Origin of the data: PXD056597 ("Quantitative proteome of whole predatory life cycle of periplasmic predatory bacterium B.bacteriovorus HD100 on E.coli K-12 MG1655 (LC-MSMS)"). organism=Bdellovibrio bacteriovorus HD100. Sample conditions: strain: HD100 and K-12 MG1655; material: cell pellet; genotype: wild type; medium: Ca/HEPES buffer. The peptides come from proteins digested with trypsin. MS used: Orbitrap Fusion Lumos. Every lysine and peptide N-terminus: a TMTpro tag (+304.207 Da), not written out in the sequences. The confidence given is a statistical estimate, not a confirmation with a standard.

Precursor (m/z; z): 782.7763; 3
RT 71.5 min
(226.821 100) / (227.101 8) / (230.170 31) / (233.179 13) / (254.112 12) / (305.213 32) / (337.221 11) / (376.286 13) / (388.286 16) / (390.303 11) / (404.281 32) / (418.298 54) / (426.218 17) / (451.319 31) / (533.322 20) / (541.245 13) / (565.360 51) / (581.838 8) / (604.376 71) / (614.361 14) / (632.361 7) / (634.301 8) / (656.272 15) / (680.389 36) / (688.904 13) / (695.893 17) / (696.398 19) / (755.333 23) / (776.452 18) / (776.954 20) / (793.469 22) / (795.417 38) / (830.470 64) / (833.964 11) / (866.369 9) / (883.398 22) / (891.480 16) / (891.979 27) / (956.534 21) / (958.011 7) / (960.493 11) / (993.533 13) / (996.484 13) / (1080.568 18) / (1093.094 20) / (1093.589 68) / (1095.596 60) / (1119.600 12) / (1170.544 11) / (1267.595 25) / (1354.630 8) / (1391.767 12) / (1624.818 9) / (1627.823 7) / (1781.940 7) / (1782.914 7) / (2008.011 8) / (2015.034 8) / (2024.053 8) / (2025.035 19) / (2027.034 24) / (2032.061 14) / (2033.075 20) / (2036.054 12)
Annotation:
451.319 → y1 +K
565.360 → y2 +N
793.469 → y4 +LD
956.534 → y5 +Y
1119.600 → y6 +Y
776.452 → y7²⁺ +K
404.281 → b1 +V
533.322 → b2 +E
680.389 → b3 +F
795.417 → b4 +D
614.361 → b5²⁺ +K
695.893 → b6²⁺ +Y
833.964 → b8²⁺ +YL
1781.940 → b9 +D
891.480 → b9²⁺
376.286 → a1
305.213 → intact tag
696.398 → b6²⁺ 13C
776.954 → y7²⁺ 13C
891.979 → b9²⁺ 13C
Likeliest peptide: VEFDKYYLDNK
P(correct): 99%
Modifications: only the fixed ones
Error: -0.8 ppm
Intensity explained: 33%
Cleavages seen: 10 of 10
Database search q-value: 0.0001
Source protein: Capsular polysaccharide synthesis enzyme Cap8M (capM, Q6MMD7)
Position in protein: 153-163
Order not fixed by the main ion series: none
Apparently also in the isolation window: IWPEYSPSSLQVDDNHR/3 at m/z 783.06, with y3 426.218, y4 541.245, b2 604.376, y5 656.272, b4 830.470, y7 883.398, b5 993.533, y8 996.484, b6 1080.568, y10 1170.544, y11 1267.595, y12 1354.630